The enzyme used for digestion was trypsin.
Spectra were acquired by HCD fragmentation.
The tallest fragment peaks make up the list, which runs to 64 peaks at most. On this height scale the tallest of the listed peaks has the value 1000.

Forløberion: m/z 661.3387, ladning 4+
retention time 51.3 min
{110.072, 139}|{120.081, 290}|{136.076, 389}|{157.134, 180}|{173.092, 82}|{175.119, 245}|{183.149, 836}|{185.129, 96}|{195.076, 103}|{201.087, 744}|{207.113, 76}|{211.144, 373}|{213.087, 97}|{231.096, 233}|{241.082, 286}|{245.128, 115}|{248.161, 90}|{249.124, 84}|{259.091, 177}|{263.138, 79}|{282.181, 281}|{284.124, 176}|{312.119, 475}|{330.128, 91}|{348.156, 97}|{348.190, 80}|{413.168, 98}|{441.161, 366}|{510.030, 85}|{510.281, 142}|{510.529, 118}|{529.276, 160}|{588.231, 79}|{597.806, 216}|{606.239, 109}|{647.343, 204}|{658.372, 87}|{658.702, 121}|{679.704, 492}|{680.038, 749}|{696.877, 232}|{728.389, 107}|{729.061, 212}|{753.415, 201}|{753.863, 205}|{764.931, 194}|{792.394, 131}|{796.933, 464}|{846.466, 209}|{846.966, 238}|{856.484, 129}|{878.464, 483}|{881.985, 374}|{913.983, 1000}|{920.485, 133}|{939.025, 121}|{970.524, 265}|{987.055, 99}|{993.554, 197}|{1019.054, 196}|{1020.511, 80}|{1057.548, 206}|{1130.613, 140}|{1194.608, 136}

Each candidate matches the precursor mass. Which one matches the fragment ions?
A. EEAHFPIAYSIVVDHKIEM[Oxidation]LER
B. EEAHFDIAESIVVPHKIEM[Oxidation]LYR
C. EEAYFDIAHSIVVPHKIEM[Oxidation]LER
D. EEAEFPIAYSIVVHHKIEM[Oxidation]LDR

Candidate D, EEAEFPIAYSIVVHHKIEM[Oxidation]LDR. Series b and y, matched ions: 3 for A, 3 for B, 3 for C and 19 for D.

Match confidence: 99%
Explained peaks:
110.072,imm(H)
120.081,imm(F)
136.076,imm(Y)
157.134,internal-IA-CO
173.092,internal-EA-CO
175.119,y1+
183.149,internal-PI-CO
185.129,internal-IA
201.087,internal-EA
211.144,internal-PI
231.096,a2+
241.082,b2-H2O+
245.128,internal-FP
259.091,b2+
282.181,internal-PIA
312.119,b3-H2O+
330.128,b3+
348.156,internal-AEF
348.190,internal-IAY
441.161,b4-H2O+
529.276,y8++
588.231,b5-H2O+
597.806,y9++
606.239,b5+
647.343,y10++
679.704,y17+++
680.038,y17+++ 13C
696.877,y11++
728.389,y6-CH4SO+
753.415,y12++
764.931,y13-CH4SO++
792.394,y6+
796.933,y13++
846.466,y14-CH4SO++
846.966,y14-CH4SO++ 13C
856.484,y7-CH4SO+
878.464,y14++
881.985,y15-CH4SO++
913.983,y15++
920.485,y7+
970.524,y16++
987.055,y17-CH4SO++
993.554,y8-CH4SO+
1019.054,y17++
1057.548,y8+
1130.613,y9-CH4SO+
1194.608,y9+